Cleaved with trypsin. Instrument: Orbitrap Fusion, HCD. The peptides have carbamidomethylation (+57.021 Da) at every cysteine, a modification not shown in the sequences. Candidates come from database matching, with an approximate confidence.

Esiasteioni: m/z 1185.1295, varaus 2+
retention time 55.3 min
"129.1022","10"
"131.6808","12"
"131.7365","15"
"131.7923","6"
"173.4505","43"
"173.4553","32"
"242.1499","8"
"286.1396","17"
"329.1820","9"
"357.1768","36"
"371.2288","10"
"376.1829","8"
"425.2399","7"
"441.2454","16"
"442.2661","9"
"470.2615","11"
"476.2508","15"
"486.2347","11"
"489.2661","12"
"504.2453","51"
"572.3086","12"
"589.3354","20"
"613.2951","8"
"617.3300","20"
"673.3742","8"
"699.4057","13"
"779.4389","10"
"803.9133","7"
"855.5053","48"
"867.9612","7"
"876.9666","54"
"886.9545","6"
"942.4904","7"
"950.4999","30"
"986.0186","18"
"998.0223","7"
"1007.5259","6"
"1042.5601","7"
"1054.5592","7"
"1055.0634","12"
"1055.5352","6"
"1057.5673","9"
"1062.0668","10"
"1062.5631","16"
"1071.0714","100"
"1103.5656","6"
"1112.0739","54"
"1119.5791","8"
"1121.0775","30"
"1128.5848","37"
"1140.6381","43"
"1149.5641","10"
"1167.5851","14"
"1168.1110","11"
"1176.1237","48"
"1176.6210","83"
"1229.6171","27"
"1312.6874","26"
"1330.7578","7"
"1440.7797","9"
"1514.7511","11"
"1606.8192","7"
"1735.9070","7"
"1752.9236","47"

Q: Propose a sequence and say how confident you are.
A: IN(+0.98)GLAFPTNKGDGLDRPILNDK, firm, 99%

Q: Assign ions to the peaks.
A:
y3: 376.1829
y4: 489.2661
y6: 699.4057
y7: 855.5053
y10: 1140.6381
y12: 1312.6874
y13: 1440.7797
y16: 1752.9236
y16²⁺: 876.9666
y17²⁺: 950.4999
y18²⁺: 986.0186
y19²⁺: 1042.5601
y20²⁺: 1071.0714
y21²⁺: 1128.5848
b3: 286.1396
b5: 470.2615
b6: 617.3300
b10: 1057.5673
b12: 1229.6171
b15: 1514.7511
b20²⁺: 1054.5592
b21²⁺: 1112.0739
y1-H2O: 129.1022
y16-NH3: 1735.9070
y16-H2O²⁺: 867.9612
y20-H2O²⁺: 1062.0668
y20-NH3²⁺: 1062.5631
y21-H2O²⁺: 1119.5791
b21-NH3²⁺: 1103.5656
a5: 442.2661
a6: 589.3354
p-H2O²⁺: 1176.1237
p-NH3²⁺: 1176.6210
internal GLA: 242.1499
internal N(+0.98)GLA: 357.1768
internal PTNK: 441.2454
internal PTNKGD: 613.2951
b20²⁺ iso1: 1055.0634

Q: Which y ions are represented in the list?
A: y3, y4, y6, y7, y10, y12, y13, y16, y17, y18, y19, y20 and y21.

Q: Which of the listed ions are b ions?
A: b3, b5, b6, b10, b12, b15, b20 and b21.

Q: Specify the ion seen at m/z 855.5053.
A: m/z 855.5053, ion y7, the last 7 residues (RPILNDK), charge 1+.

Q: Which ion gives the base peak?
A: The peak at m/z 1071.0714 comes from y20²⁺, that is, the last 20 residues (GLAFPTNKGDGLDRPILNDK), charge 2+.